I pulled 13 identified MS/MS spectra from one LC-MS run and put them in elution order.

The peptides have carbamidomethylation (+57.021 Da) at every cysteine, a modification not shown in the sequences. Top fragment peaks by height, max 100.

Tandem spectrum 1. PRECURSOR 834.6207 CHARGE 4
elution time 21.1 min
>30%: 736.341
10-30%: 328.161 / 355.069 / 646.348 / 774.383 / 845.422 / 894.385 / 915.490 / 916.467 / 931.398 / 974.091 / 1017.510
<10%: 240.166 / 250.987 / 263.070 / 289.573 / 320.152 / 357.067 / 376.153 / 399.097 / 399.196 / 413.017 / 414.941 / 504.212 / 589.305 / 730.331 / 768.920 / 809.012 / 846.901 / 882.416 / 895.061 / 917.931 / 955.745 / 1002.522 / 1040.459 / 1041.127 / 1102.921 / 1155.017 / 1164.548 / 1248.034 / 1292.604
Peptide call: AQQAQQADADCNAEAAHATEHDSPATPVSTSR
Estimated probability: 90%
Chemical formula: C132H207N45O55S
Theoretical neutral mass: 3334.4505 Da
Order not shown by the fragments: A1-Q3, A7-D8, A9-D10, C11-E14, H17-D22, P24-T26, P27-R32
Fragment ions: y6 646.348; y9 915.490; y10 1002.522; y16^2+ 846.901; y17^2+ 882.416; y18^2+ 917.931; y22^2+ 1155.017; y24^2+ 1248.034; y26^3+ 894.385; b3 328.161; b4 399.196

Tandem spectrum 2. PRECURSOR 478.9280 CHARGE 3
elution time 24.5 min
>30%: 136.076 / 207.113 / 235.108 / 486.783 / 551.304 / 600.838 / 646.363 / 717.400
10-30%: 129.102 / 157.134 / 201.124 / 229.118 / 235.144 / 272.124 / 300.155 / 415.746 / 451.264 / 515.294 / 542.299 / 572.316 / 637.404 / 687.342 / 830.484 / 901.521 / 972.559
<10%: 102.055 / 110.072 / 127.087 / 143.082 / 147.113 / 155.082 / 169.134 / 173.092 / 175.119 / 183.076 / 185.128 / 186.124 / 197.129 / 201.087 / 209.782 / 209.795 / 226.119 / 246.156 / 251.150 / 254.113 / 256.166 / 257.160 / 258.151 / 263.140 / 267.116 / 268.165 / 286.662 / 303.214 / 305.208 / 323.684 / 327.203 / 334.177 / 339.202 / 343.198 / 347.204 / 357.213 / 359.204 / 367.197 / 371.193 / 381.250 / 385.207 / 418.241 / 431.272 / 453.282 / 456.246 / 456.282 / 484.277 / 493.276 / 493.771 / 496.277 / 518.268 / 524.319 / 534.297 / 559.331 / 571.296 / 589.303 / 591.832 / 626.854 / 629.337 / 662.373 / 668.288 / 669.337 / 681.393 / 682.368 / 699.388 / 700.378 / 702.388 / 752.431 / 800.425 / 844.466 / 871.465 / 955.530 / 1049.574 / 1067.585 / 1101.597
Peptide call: AYVEAALASQQRK
Estimated probability: 99%
Chemical formula: C62H103N19O20
Theoretical neutral mass: 1433.7627 Da
Order not shown by the fragments: none
Fragment ions: y1 147.113; y2 303.214; y3 431.272; y4 559.331; y5 646.363; y5^2+ 323.684; y6 717.400; y6^2+ 359.204; y7 830.484; y7^2+ 415.746; y8 901.521; y8^2+ 451.264; y9 972.559; y9^2+ 486.783; y10 1101.597; y10^2+ 551.304; y11^2+ 600.838; y12^2+ 682.368; b2 235.108; b3 334.177; y1-H2O 129.102; y4-NH3 542.299; y5-NH3 629.337; y6-H2O 699.388; y9-NH3 955.530; y11-H2O^2+ 591.832; a2 207.113; int. AA 143.082; int. EA-CO 173.092; int. EA-H2O 183.076; int. EA 201.087; int. VE-CO 201.124; int. VE 229.118; int. YV-CO 235.144; int. EAA-H2O 254.113; int. AAL 256.166; int. YV 263.140; int. EAA 272.124; int. VEA 300.155; int. AALA 327.203; int. ALAS 343.198; int. VEAA 371.193; int. EAAL 385.207; imm E 102.055; imm Y 136.076
Another precursor seems to contribute: IAGKPVAIDGPATAR/3 at m/z 479.61, with y1 175.119; b2 185.128; y2 246.156; y3 347.204; y4 418.241; y5 515.294; y6 572.316; b7 637.404; y7 687.342; y8 800.425; y9 871.465; y11 1067.585

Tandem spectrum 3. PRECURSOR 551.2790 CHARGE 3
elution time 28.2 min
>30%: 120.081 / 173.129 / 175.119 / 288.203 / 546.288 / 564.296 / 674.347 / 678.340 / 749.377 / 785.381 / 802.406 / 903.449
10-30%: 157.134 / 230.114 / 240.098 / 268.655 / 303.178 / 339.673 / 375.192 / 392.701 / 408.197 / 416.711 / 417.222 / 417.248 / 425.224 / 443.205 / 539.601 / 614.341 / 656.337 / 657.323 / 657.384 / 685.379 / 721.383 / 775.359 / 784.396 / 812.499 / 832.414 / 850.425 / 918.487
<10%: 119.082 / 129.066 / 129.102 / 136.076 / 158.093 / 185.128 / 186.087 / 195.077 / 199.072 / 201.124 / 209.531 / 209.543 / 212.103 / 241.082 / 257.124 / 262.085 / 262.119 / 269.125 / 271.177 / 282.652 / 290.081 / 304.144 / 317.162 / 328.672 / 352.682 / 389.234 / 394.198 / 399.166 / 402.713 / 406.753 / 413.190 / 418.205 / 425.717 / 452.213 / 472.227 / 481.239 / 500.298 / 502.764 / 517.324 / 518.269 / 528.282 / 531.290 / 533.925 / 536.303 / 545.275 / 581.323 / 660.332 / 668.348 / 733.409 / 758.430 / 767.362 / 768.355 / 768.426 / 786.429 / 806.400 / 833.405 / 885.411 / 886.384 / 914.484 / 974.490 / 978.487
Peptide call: RM(ox)LFNATQQEELR
Estimated probability: 99%
Chemical formula: C69H114N22O23S
Theoretical neutral mass: 1650.8148 Da
Order not shown by the fragments: R1-M2, L3-F4
Fragment ions: y1 175.119; y2 288.203; y3 417.248; y4 546.288; y5 674.347; y6 802.406; y7 903.449; y8 974.490; b2 304.144; b4 564.296; b4^2+ 282.652; b5 678.340; b5^2+ 339.673; b6 749.377; b6^2+ 375.192; b7 850.425; b7^2+ 425.717; b8 978.487; y1-NH3 158.093; y2-NH3 271.177; y4-H2O 528.282; y5-H2O 656.337; y5-NH3 657.323; y5-H2O^2+ 328.672; y6-H2O 784.396; y6-NH3 785.381; y6-H2O^2+ 392.701; b4-CH4SO 500.298; b5-CH4SO 614.341; b5-H2O 660.332; b6-CH4SO 685.379; b7-CH4SO 786.429; b7-H2O 832.414; b7-NH3 833.405; b7-H2O^2+ 416.711; b8-CH4SO 914.484; a3 389.234; a4 536.303; a6 721.383; p-H2O^3+ 545.275; int. NA 186.087; int. TQ-H2O 212.103; int. TQ 230.114; int. QQ 257.124; int. FN 262.119; int. M(ox)LF 408.197; imm F 120.081

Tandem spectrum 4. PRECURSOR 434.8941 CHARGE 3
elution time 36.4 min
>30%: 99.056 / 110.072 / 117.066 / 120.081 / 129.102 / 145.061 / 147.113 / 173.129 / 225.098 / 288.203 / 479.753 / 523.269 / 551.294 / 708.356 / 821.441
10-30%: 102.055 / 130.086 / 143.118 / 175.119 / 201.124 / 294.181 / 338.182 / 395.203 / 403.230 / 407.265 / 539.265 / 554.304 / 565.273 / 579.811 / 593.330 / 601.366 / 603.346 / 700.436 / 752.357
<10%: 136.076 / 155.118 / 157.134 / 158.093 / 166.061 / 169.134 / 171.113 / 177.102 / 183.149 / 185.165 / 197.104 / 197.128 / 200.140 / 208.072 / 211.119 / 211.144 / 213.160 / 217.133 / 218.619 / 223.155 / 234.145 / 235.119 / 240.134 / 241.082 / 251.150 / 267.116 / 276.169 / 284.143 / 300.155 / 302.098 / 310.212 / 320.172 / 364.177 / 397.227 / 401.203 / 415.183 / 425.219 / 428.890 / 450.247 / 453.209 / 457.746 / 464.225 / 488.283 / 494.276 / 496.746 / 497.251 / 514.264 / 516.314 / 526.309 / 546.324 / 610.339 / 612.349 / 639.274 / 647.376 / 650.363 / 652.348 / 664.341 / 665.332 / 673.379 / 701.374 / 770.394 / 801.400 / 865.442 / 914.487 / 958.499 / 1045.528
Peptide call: GSISHLDGELFK
Estimated probability: 99%
Chemical formula: C58H91N15O19
Theoretical neutral mass: 1301.6616 Da
Order not shown by the fragments: G1-S2, G8-E9
Fragment ions: y1 147.113; y2 294.181; y3 407.265; y5 593.330; y6 708.356; y7 821.441; y8 958.499; y8^2+ 479.753; y9 1045.528; y9^2+ 523.269; y10^2+ 579.811; b2 145.061; y1-H2O 129.102; y1-NH3 130.086; y2-H2O 276.169; y9-H2O^2+ 514.264; b3-H2O 240.134; b5-H2O 464.225; a2 117.066; p-H2O^3+ 428.890; int. SI-CO 173.129; int. SH-CO 197.104; int. SI 201.124; int. HL-CO 223.155; int. SH 225.098; int. HL 251.150; int. GEL 300.155; int. DGE 302.098; int. ISH-H2O 320.172; int. ISH 338.182; int. LDGE 415.183; int. SHLD 453.209; imm E 102.055; imm H 110.072; imm F 120.081
Another precursor seems to contribute: ARPATGFSLDLR/3 at m/z 435.24, with y1 175.119; y2 288.203; y3 403.230; y4 516.314; b6 554.304; y5 603.346; b7 701.374

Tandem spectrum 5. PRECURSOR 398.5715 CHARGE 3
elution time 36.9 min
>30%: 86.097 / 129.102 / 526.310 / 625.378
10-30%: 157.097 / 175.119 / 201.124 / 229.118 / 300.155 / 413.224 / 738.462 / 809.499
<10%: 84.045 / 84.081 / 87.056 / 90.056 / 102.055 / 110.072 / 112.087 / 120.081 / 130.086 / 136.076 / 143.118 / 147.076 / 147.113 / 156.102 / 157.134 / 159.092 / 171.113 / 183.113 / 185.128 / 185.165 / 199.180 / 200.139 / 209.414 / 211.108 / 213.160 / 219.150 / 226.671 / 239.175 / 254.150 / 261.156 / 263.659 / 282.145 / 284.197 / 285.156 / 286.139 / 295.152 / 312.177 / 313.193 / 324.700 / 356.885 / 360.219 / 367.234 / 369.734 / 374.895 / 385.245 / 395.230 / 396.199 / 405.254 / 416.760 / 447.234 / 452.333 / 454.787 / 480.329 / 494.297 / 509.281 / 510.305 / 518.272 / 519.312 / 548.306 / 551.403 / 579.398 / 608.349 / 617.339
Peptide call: GVEVALVITHR
Estimated probability: 99%
Chemical formula: C53H92N16O15
Theoretical neutral mass: 1192.6928 Da
Order not shown by the fragments: G1-V2
Fragment ions: y1 175.119; y2 312.177; y3 413.224; y4 526.310; y4^2+ 263.659; y5 625.378; y5^2+ 313.193; y6 738.462; y6^2+ 369.734; y7 809.499; y7^2+ 405.254; y8^2+ 454.787; y9^2+ 519.312; b2 157.097; b3 286.139; y2-NH3 295.152; y3-NH3 396.199; y4-NH3 509.281; y5-NH3 608.349; a2 129.102; int. VA-CO 143.118; int. AL-CO 157.134; int. VA 171.113; int. AL 185.128; int. LV-CO 185.165; int. VE-CO 201.124; int. VE-H2O 211.108; int. LV 213.160; int. VE 229.118; int. EVA-H2O 282.145; int. VAL 284.197; int. EVA 300.155; imm E-H2O 84.045; imm L/I 86.097; imm E 102.055; imm H 110.072; imm R-NH3 112.087
Another precursor seems to contribute: LRPIVVAWNK/3 at m/z 399.25, with y1 147.113; y2 261.156; y3 447.234; b4 480.329; y4 518.272; b5 579.398; y5 617.339

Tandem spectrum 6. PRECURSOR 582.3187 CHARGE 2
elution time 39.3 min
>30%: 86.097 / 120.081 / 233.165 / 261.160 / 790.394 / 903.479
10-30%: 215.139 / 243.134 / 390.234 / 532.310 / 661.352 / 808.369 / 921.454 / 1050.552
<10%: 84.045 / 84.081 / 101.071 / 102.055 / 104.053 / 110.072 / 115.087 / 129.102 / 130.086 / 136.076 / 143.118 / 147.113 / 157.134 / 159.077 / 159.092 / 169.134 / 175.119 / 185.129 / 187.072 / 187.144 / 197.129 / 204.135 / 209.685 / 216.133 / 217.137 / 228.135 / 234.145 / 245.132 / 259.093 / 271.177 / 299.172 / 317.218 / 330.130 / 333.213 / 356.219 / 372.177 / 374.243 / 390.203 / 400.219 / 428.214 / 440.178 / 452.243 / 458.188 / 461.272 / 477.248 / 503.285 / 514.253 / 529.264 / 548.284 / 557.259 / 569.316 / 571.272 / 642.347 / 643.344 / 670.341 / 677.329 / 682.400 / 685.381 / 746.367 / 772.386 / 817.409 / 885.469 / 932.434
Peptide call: IFLEEAAGVSK
Estimated probability: 99%
Chemical formula: C53H86N12O17
Theoretical neutral mass: 1162.6234 Da
Order not shown by the fragments: none
Fragment ions: y1 147.113; y2 234.145; y3 333.213; y4 390.234; y5 461.272; y6 532.310; y7 661.352; y8 790.394; y9 903.479; y9^2+ 452.243; y10 1050.552; b2 261.160; b3 374.243; b4 503.285; y1-H2O 129.102; y1-NH3 130.086; y2-H2O 216.133; y7-H2O 643.344; y8-H2O 772.386; y9-H2O 885.469; a2 233.165; int. AGV 228.135; int. EE 259.093; int. AAGV 299.172; int. EEA 330.130; int. LEE 372.177; int. FLE 390.203; imm E-H2O 84.045; imm K-NH3 84.081; imm L/I 86.097; imm E 102.055; imm F 120.081
Another precursor seems to contribute: LEIMEACGIK/2 at m/z 582.29, with b2 243.134; y3 317.218; b3 356.219; y4 477.248; y5 548.284; y6 677.329; y7 808.369; y8 921.454

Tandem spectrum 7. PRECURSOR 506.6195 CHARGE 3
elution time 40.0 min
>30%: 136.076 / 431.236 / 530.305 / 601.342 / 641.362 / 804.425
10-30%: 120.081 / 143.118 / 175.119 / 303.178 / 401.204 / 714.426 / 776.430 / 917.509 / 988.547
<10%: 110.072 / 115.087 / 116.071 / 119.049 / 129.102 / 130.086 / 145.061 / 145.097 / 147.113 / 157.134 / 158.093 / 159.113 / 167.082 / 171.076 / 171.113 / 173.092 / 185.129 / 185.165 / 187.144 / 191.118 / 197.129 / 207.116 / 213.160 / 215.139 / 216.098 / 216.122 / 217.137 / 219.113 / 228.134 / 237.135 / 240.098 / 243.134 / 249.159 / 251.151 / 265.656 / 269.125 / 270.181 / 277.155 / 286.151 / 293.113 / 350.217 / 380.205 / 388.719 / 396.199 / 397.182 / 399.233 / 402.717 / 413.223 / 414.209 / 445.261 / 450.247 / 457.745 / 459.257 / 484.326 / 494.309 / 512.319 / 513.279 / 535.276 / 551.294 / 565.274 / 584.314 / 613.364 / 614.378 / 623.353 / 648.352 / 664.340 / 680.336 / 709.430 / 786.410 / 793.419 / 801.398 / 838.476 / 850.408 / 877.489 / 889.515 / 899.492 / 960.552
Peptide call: ERILEYLAVQQR
Estimated probability: 99%
Chemical formula: C67H112N20O20
Theoretical neutral mass: 1516.8362 Da
Order not shown by the fragments: E1-R2
Fragment ions: y1 175.119; y2 303.178; y3 431.236; y3^2+ 216.122; y4 530.305; y4^2+ 265.656; y5 601.342; y6 714.426; y7 877.489; b2 286.151; b3 399.233; b4 512.319; b5 641.362; b6 804.425; b6^2+ 402.717; b7 917.509; b7^2+ 459.257; b8 988.547; y1-NH3 158.093; y3-H2O 413.223; y3-NH3 414.209; y4-NH3 513.279; y5-NH3 584.314; b2-NH3 269.125; b3-H2O^2+ 191.118; b4-H2O 494.309; b5-H2O 623.353; b6-H2O 786.410; b7-H2O 899.492; a4 484.326; a5 613.364; a6 776.430; a7 889.515; a8 960.552; int. AV-CO 143.118; int. LA-CO 157.134; int. AV 171.113; int. LA 185.129; int. LE-CO 215.139; int. VQ 228.134; int. LE 243.134; int. YL-CO 249.159; int. YL 277.155; int. EY 293.113; imm Y 136.076

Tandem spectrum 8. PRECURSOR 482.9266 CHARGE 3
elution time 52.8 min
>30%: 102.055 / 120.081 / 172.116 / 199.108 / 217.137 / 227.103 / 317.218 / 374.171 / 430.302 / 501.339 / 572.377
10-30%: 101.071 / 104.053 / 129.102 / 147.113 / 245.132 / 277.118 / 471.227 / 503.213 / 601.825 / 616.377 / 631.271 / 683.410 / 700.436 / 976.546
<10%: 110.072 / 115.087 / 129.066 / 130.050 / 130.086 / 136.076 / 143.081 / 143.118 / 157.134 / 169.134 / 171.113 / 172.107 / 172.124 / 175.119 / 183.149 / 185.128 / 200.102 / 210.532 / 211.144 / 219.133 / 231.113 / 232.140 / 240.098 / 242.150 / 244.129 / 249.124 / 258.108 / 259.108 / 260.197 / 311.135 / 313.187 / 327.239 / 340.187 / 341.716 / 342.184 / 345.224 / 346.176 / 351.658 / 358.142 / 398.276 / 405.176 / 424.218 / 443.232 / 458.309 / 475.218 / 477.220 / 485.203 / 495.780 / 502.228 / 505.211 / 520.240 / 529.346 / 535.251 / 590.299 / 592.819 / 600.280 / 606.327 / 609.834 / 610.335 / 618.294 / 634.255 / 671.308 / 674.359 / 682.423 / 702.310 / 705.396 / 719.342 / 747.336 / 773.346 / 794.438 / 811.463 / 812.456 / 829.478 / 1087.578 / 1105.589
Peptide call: MLPEFEQAALGLK
Estimated probability: 99%
Chemical formula: C66H107N15O19S
Theoretical neutral mass: 1445.7588 Da
Order not shown by the fragments: M1-L2
Fragment ions: y1 147.113; y2 260.197; y3 317.218; y4 430.302; y5 501.339; y6 572.377; y7 700.436; y8 829.478; y9 976.546; y10 1105.589; y11^2+ 601.825; b2 245.132; b3 342.184; b4 471.227; b5 618.294; b6 747.336; y1-H2O 129.102; y1-NH3 130.086; y7-NH3 683.410; y8-H2O 811.463; y8-NH3 812.456; y10-H2O 1087.578; y11-H2O^2+ 592.819; b5-H2O 600.280; a2 217.137; a4 443.232; a5 590.299; a6 719.342; int. AA-CO 115.087; int. AA 143.081; int. LG-CO 143.118; int. AL-CO 157.134; int. LG 171.113; int. QA-CO 172.107; int. LP-CO 183.149; int. AL 185.128; int. PE-CO 199.108; int. QA 200.102; int. LP 211.144; int. PE 227.103; int. EQ-H2O 240.098; int. ALG 242.150; int. EF-CO 249.124; int. EQ 258.108; int. EF-H2O 259.108; int. EF 277.118; int. AALG 313.187; int. LPE 340.187; int. PEF 374.171; int. FEQ 405.176; int. PEFE 503.213; int. PEFEQ 631.271; int. PEFEQA 702.310; imm Q 101.071; imm E 102.055; imm M 104.053; imm F 120.081

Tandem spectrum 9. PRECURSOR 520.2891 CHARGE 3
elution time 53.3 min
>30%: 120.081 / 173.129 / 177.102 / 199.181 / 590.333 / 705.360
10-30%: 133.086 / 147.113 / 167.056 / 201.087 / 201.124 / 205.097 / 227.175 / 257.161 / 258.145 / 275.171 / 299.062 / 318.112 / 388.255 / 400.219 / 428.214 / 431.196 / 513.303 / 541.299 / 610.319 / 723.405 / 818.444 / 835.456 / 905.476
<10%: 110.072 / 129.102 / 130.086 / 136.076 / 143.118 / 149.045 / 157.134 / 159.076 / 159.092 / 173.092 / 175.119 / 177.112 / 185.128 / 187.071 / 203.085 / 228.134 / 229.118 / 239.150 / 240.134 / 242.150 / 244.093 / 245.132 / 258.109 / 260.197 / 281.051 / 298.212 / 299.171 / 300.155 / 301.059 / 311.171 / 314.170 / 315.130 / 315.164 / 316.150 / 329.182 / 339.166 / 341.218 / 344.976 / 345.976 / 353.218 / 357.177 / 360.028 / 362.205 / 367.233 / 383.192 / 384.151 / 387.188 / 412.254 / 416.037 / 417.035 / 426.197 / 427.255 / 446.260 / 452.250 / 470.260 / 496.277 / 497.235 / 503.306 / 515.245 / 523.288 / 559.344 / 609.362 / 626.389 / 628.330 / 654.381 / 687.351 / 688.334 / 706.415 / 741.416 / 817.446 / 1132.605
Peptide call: ILAEGGISIDAMLQK
Estimated probability: 99%
Chemical formula: C68H119N17O22S
Theoretical neutral mass: 1557.8436 Da
Order not shown by the fragments: A11-M12
Fragment ions: y1 147.113; y2 275.171; y3 388.255; y5 590.333; y6 705.360; y7 818.444; y8 905.476; y11 1132.605; b2 227.175; b3 298.212; b4 427.255; b6 541.299; b7 654.381; b8 741.416; y1-H2O 129.102; y1-NH3 130.086; y2-H2O 257.161; y2-NH3 258.145; y6-H2O 687.351; y6-NH3 688.334; b6-H2O 523.288; b8-H2O 723.405; a2 199.181; a6 513.303; a7 626.389; int. GGI 228.134; int. EGG 244.093; int. AEG 258.109; int. IDA 300.155; int. LAE 314.170; int. AEGG 315.130; int. GGIS 315.164; int. SID 316.150; int. DAM 318.112; int. EGGI 357.177; int. SIDA 387.188; int. IDAM 431.196

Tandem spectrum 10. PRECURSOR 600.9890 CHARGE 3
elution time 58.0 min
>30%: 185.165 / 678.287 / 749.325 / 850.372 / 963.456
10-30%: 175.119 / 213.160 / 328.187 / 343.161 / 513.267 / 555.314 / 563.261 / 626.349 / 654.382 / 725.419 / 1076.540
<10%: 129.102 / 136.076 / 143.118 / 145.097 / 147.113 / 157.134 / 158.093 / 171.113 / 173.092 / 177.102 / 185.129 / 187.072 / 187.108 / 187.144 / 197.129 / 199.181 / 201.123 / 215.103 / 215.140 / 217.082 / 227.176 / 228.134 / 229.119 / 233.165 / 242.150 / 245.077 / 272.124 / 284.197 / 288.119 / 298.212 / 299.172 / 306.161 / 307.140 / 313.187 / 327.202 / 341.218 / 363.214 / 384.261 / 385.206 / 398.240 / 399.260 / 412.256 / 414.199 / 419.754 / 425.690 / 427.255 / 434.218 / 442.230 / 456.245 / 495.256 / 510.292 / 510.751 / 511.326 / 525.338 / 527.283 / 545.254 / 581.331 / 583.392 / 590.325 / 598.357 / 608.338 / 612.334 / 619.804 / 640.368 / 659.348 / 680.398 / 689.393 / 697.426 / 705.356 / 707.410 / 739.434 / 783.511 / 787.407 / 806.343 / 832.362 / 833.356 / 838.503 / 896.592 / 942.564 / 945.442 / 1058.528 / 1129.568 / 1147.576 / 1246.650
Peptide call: LVDVGAVALITADEQMR
Estimated probability: 99%
Chemical formula: C77H133N21O26S
Theoretical neutral mass: 1799.9451 Da
Order not shown by the fragments: L1-V2
Fragment ions: y1 175.119; y2 306.161; y3 434.218; y4 563.261; y5 678.287; y6 749.325; y7 850.372; y7^2+ 425.690; y8 963.456; y9 1076.540; y10 1147.576; y11 1246.650; y12^2+ 659.348; b2 213.160; b3 328.187; b4 427.255; b6 555.314; b7 654.382; b8 725.419; b9 838.503; y1-NH3 158.093; y4-H2O 545.254; y7-H2O 832.362; y8-H2O 945.442; y9-H2O 1058.528; y10-H2O 1129.568; b8-H2O 707.410; a2 185.165; a4 399.260; a8 697.426; int. AV-CO 143.118; int. TA-CO 145.097; int. AL-CO 157.134; int. AV 171.113; int. TA 173.092; int. AL 185.129; int. AD 187.072; int. VD-CO 187.108; int. IT-CO 187.144; int. IT-H2O 197.129; int. LI-CO 199.181; int. VD 215.103; int. IT 215.140; int. DE-CO 217.082; int. LI 227.176; int. VGA 228.134; int. AVA 242.150; int. DE 245.077; int. DVG 272.124; int. VAL 284.197; int. TAD 288.119; int. ALI 298.212; int. GAVA 299.172; int. VGAV 327.202; int. DVGA 343.161

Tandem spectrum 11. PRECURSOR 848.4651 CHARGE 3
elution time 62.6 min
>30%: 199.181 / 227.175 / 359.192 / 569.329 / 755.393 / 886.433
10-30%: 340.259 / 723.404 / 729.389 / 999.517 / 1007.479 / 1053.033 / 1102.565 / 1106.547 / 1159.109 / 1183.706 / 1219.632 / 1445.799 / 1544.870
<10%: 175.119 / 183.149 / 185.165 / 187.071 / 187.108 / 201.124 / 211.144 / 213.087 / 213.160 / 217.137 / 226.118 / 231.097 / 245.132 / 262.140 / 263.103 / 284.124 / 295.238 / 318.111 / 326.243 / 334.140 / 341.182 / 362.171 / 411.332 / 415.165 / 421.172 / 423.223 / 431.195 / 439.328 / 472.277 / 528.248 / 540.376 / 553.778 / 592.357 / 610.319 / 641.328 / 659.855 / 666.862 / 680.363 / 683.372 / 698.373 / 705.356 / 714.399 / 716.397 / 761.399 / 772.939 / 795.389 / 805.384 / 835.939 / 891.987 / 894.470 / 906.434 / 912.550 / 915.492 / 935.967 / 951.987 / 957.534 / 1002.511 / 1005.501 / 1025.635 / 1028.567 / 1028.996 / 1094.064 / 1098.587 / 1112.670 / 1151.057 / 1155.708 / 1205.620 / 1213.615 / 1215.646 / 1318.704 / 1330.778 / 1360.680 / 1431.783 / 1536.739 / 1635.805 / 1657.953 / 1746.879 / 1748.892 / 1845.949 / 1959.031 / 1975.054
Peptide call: LLIVTTDRLSAFDVIMGEPIPDK
Estimated probability: 99%
Chemical formula: C115H191N27O35S
Theoretical neutral mass: 2542.3717 Da
Order not shown by the fragments: D22-K23
Fragment ions: y2 262.140; y3 359.192; y4 472.277; y5 569.329; y6 698.373; y7 755.393; y8 886.433; y9 999.517; y10 1098.587; y11 1213.615; y12 1360.680; y16^2+ 894.470; y17^2+ 951.987; y18^2+ 1002.511; y19^2+ 1053.033; y20^2+ 1102.565; y21^2+ 1159.109; y22^2+ 1215.646; b2 227.175; b3 340.259; b4 439.328; b5 540.376; b8 912.550; b9 1025.635; b10 1112.670; b11 1183.706; b11^2+ 592.357; b12 1330.778; b13 1445.799; b13^2+ 723.404; b14 1544.870; b14^2+ 772.939; b15 1657.953; b18 1975.054; y3-H2O 341.182; y6-H2O 680.363; y20-NH3^2+ 1094.064; b13-H2O^2+ 714.399; a2 199.181; a4 411.332; a11 1155.708; int. PI-CO 183.149; int. IV-CO 185.165; int. GE 187.071; int. VT 201.124; int. PI 211.144; int. PD 213.087; int. IV 213.160; int. IM-CO 217.137; int. IM 245.132; int. FD 263.103; int. GEP 284.124; int. MGE 318.111; int. LIV 326.243; int. AFD 334.140; int. FDV 362.171; int. MGEP 415.165; int. SAFD 421.172; int. PIPD 423.223; int. IMGE 431.195

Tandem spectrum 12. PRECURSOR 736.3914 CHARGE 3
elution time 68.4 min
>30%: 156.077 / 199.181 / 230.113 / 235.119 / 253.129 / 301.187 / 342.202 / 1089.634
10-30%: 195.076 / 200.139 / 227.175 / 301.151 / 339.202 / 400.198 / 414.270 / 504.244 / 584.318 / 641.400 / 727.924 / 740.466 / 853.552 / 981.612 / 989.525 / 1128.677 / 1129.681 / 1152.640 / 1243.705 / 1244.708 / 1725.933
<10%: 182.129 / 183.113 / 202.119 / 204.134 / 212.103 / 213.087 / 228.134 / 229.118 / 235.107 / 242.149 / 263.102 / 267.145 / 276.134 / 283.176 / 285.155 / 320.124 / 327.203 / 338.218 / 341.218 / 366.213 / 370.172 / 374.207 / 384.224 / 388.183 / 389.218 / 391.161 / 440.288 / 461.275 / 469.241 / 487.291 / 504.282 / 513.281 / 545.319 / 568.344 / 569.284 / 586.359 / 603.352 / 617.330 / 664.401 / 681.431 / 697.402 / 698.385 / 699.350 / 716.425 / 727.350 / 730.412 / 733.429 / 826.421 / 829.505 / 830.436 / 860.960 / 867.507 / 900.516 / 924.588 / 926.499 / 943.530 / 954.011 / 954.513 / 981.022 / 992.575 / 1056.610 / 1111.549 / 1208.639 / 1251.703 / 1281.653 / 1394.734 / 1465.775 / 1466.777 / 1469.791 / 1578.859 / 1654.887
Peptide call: TQASVAFNHVGLDGLLALFPH
Estimated probability: 99%
Chemical formula: C102H155N27O28
Theoretical neutral mass: 2206.1535 Da
Order not shown by the fragments: T1-Q2, A6-H9, G11-D13
Fragment ions: y1 156.077; y2 253.129; y3 400.198; y4 513.281; y5 584.318; y6 697.402; y8 867.507; y11 1152.640; y12 1251.703; y16^2+ 860.960; y18^2+ 954.011; y19^2+ 989.525; b2 230.113; b3 301.151; b4 388.183; b14^2+ 699.350; y2-H2O 235.119; y19-NH3^2+ 981.022; b2-H2O 212.103; b2-NH3 213.087; b4-H2O 370.172; b5-H2O 469.241; a2 202.119; y18^2+ 13C 954.513
Another precursor seems to contribute: LLDFGAIVNILPGK/2 at m/z 735.44, with y2 204.134; b2 227.175; y3 301.187; b3 342.202; y4 414.270; b6 617.330; y6 641.400; b7 730.412; y7 740.466; y8 853.552; y9 924.588; b9 943.530; y10 981.612; b10 1056.610; y11 1128.677; y12 1243.705

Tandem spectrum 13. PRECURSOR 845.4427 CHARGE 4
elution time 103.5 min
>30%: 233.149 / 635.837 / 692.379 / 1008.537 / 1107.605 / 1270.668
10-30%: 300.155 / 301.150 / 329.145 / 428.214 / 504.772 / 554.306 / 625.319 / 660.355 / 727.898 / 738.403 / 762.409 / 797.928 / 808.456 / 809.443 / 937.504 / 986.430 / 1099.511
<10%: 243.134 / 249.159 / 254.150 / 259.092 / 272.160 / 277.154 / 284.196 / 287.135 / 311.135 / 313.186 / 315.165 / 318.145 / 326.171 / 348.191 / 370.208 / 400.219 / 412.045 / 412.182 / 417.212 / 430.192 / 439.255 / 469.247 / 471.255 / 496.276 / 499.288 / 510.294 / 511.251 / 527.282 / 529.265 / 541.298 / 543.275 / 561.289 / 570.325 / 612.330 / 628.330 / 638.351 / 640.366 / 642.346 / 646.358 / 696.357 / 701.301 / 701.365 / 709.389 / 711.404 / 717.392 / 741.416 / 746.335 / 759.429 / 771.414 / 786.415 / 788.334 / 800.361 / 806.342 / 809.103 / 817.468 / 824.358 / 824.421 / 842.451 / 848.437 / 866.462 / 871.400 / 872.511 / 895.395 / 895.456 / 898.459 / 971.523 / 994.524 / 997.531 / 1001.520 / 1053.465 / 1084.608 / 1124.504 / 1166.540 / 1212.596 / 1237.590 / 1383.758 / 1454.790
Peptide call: IGEPVEIAGAAVYLASAASTFMTGQALVVDGGVTI
Estimated probability: 99%
Chemical formula: C151H244N36O49S
Theoretical neutral mass: 3377.7429 Da
Order not shown by the fragments: I1-E3, P4-V5, S16-A26, D30-V33, T34-I35
Fragment ions: y2 233.149; y6 561.289; y7 660.355; y8 759.429; y9 872.511; b3 300.155; b5 496.276; b6 625.319; b7 738.403; b8 809.443; b9 866.462; b10 937.504; b11 1008.537; b12 1107.605; b13 1270.668; b14 1383.758; b15 1454.790; y6-H2O 543.275; y7-H2O 642.346; y8-H2O 741.416; a3 272.160; int. EI 243.134; int. YL-CO 249.159; int. YL 277.154; int. ALV 284.196; int. TGQ 287.135; int. ASAA 301.150; int. QAL 313.186; int. GGVT 315.165; int. EPV 326.171; int. VDGG 329.145; int. YLA 348.191; int. GQAL 370.208; int. PVEI 439.255; int. PVEIA 510.294

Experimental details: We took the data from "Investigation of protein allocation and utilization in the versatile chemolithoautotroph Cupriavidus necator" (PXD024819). Sample species: Cupriavidus necator H16. Experimental condition: strain: H16 (DSM 428); genome: GCA_000009285.2; material: whole cells; setting: chemostat steady state; medium: minimal medium, ammonium limitation (fructose carbon source); dilution rate: 0.20 per hour. The proteins were cleaved with trypsin. Spectra from Q Exactive HF, fragmentation method HCD.